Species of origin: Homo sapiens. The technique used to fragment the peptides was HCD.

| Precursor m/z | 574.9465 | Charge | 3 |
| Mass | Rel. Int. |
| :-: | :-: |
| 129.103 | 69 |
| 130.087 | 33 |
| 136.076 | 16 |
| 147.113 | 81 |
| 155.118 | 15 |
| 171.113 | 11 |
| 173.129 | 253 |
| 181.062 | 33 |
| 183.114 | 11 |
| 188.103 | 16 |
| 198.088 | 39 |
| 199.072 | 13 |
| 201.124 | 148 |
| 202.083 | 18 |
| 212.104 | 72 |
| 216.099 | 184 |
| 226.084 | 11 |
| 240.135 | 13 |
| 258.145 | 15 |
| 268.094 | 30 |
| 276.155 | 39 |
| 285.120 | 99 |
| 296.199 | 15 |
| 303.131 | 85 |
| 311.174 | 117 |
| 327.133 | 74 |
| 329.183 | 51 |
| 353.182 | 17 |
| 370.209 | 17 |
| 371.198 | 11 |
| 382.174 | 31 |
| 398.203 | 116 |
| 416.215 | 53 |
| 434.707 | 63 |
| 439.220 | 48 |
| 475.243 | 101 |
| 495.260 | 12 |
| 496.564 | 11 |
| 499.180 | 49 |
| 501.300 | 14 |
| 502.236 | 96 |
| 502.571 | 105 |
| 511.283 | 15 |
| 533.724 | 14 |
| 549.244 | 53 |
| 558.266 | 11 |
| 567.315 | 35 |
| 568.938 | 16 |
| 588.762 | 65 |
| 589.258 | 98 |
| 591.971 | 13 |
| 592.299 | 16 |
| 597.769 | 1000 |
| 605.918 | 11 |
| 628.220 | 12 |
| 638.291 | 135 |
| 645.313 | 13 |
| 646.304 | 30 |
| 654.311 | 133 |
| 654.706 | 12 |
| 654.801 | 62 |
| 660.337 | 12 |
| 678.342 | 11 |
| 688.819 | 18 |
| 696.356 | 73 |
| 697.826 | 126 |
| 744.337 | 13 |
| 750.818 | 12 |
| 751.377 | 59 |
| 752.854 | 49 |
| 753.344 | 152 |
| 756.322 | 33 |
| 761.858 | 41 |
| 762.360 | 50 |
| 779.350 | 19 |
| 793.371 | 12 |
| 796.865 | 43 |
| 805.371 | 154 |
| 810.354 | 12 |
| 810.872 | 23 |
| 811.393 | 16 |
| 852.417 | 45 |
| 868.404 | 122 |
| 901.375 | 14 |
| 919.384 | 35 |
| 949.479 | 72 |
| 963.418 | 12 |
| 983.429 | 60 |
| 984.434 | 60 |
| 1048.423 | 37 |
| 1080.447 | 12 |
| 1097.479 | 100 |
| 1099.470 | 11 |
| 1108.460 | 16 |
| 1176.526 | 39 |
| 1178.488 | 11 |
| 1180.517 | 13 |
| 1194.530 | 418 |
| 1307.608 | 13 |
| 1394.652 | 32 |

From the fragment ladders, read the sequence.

Converting the precursor at m/z 574.9465 (3+) to neutral mass gives 1721.818 Da.

y ions: C-terminus first, starting mass water plus a proton (19.018):
y1 147.113: +128.095 = K
y2 276.155: +129.042 = E
y3 439.220: +163.065 = Y
y4 567.315: +128.095 = K
y5 696.356: +129.041 = E
y6 811.393: +115.037 = D
y7 868.404: +57.011 = G
y8 983.429: +115.025 = D
y9 1097.479: +114.050 = N
y10 1194.530: +97.051 = P
y11 1307.608: +113.078 = L/I
y12 1394.652: +87.044 = S
Step from the last y ion to MH+: 328.17 = a stretch that the mass alone does not identify

b ions, from the N-terminus, starting at a proton (1.007):
b2 201.124: +200.117 = a gap, perhaps L/I + S, or T + V
b3 329.183: +128.059 = Q
b4 416.215: +87.032 = S

Together the steps give <200.117>QSLPNDGDEKYEK, with each open stretch written as its mass. Read L as L or I.

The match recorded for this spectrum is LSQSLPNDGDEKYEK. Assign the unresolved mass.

LS weighs 200.116, for the gap of 200.117.
Its calculated mass is 1721.811 Da, and the precursor gives 1721.818.

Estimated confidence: 0.99
Labelled peaks:
129.103  y1-18
130.087  y1-17
136.076  imm. Y
147.113  y1
173.129  a2
183.114  b2-18
188.103  internal-SQ-28
198.088  internal-SQ-18
201.124  b2
212.104  internal-PN
216.099  internal-SQ
258.145  y2-18
276.155  y2
285.120  internal-SQS-18
303.131  internal-SQS
311.174  b3-18
327.133  internal-PND
329.183  b3
398.203  b4-18
416.215  b4
434.707  y7^2
439.220  y3
499.180  internal-PNDGD
511.283  b5-18
549.244  y9^2
567.315  y4
568.938  prec-18^3
588.762  y10-18^2
589.258  y10-17^2
597.769  y10^2
628.220  internal-PNDGDE
654.311  y11^2
678.342  y5-18
688.819  y12-18^2
696.356  y5
697.826  y12^2
752.854  y13-18^2
753.344  y13-17^2
761.858  y13^2
762.360  y13^2+i
793.371  y6-18
796.865  y14-17^2
805.371  y14^2
811.393  y6
868.404  y7
983.429  y8
984.434  y8+i
1080.447  y9-17
1097.479  y9
1176.526  y10-18
1194.530  y10
1307.608  y11
1394.652  y12